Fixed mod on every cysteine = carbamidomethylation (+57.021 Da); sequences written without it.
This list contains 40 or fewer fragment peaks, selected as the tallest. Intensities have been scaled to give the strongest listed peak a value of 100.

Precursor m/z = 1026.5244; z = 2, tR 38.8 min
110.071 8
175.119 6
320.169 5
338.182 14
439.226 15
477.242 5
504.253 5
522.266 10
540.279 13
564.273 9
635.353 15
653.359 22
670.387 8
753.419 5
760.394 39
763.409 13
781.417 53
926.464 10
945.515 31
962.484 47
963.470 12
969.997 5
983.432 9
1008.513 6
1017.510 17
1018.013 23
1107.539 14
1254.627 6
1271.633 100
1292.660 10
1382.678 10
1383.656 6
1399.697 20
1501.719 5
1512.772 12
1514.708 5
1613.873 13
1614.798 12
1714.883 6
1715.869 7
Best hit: ISHTTLQPNDGKPVSSTNR (prob. 0.99)
Mods: none
Chemical formula: C85H142N28O31
Monoisotopic mass: 2051.0396 Da
Cleavages seen: 12 of 18
Observed mass: 2051.034 Da
Residues whose order the peaks leave open: P8-D10, G11-K12, P13-V14, S16-N18
Peak annotations:
ion	m/z
y1+	175.119
y4+	477.242
y5+	564.273
y7+	760.394
y9+	945.515
y12+	1271.633
y13+	1399.697
y14+	1512.772
y16+	1714.883
y17++	926.464
y18++	969.997
b3+	338.182
b4+	439.226
b5+	540.279
b6+	653.359
b7+	781.417
b10+	1107.539
b12+	1292.660
y12-NH3+	1254.627
y13-NH3+	1382.678
b3-H2O+	320.169
b5-H2O+	522.266
b6-H2O+	635.353
b7-H2O+	763.409
prec-H2O++	1017.510
prec-NH3++	1018.013
imm(H)	110.071

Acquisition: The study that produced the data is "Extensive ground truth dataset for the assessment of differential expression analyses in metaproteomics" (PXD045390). The protease here was trypsin. Note that the data were acquired on Orbitrap Exploris 480 with HCD fragmentation.